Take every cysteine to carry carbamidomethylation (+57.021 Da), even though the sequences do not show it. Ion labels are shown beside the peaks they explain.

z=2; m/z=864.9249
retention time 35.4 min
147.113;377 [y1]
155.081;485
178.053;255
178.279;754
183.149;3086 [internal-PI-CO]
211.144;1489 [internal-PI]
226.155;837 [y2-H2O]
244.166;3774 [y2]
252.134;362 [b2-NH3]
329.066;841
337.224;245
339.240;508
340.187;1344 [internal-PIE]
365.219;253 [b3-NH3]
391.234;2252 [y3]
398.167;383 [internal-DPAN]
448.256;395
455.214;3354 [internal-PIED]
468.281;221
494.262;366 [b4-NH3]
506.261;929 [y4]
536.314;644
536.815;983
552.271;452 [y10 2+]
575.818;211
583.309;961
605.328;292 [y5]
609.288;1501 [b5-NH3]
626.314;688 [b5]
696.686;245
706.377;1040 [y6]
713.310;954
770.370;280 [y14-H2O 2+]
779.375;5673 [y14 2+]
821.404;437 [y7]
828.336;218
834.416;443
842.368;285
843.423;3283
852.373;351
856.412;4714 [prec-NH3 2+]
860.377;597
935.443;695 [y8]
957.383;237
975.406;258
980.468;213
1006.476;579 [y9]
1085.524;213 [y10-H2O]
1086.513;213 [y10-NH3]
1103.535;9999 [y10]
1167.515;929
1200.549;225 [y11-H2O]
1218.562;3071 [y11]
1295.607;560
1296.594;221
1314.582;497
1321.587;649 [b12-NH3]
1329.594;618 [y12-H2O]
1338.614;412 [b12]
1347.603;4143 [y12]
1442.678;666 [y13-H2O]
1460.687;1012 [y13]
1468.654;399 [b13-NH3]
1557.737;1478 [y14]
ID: (carb)-KPIEDPANDTVDFPK
Reliability: 90%
Modified residues: carbamylation on the N-terminus | Theoretical neutral mass: 1727.8366 Da | Error: -0.8 ppm | Backbone bonds with an ion: 14 of 14 | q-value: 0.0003 | Protein: Catenin delta-1 (CTNND1, O60716) | Protein positions: 634-648 | Taxon: Homo sapiens | Neutral mass: 1727.835 Da

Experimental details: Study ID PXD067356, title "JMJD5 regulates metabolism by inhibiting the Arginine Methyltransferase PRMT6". The study covers Homo sapiens and Mus musculus. The sample: genotype: JMJD5 catalytically dead mutant. The enzyme used for digestion was trypsin. Precursors were fragmented using HCD; instrument: Orbitrap Fusion Lumos.